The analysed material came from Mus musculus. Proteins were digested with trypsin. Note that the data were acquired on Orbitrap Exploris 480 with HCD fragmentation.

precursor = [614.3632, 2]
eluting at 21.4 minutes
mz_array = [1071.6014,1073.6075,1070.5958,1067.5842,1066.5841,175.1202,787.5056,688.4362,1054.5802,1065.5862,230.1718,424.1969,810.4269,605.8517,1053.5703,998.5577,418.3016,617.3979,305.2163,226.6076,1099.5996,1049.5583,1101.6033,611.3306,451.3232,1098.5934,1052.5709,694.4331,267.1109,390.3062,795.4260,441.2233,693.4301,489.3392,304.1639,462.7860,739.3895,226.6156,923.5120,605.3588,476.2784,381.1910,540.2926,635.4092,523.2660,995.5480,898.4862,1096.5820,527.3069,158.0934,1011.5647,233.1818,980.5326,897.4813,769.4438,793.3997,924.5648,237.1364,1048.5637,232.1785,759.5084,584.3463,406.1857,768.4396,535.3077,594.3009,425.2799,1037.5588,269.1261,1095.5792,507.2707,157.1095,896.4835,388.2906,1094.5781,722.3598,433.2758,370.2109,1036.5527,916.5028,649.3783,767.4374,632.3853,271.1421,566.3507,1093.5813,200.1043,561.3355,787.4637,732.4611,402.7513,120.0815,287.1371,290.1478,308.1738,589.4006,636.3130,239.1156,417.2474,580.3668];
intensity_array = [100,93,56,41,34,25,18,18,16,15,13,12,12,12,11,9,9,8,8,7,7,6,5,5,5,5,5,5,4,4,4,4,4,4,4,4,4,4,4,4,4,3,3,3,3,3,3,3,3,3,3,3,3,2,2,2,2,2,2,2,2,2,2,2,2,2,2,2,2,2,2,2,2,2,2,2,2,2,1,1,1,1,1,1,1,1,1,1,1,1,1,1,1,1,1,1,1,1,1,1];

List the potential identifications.
- [TMTpro]-LAQAVHER (99%)

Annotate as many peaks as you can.
y1-H2O 157.1095; y1-NH3 158.0934; y1 175.1202; AQA internal 271.1421; y2-NH3 287.1371; y2 304.1639; cleaved tag 305.2163; AVH internal 308.1738; AQAV internal 370.2109; a1 390.3062; b1 418.3016; y3-NH3 424.1969; y3 441.2233; b6++ 462.7860; b2 489.3392; y4-NH3 523.2660; b7++ 527.3069; y4 540.2926; a3 589.4006; y5-NH3 594.3009; precursor-H2O++ 605.3588; precursor-NH3++ 605.8517; y5 611.3306; b3 617.3979; b4 688.4362; y6-NH3 722.3598; y6 739.3895; a5 759.5084; b5 787.5056; y7-NH3 793.3997; y7 810.4269; b6 924.5648

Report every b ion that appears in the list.
b1, b2, b3, b4, b5, b6 and b7.

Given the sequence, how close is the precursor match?
Against the calculated m/z of 614.3601, the error is +5.1 ppm.

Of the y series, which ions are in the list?
y1, y2, y3, y4, y5, y6 and y7.

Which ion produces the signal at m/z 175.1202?
Assignment for m/z 175.1202: y1, i.e. the last residue (R), charge 1+.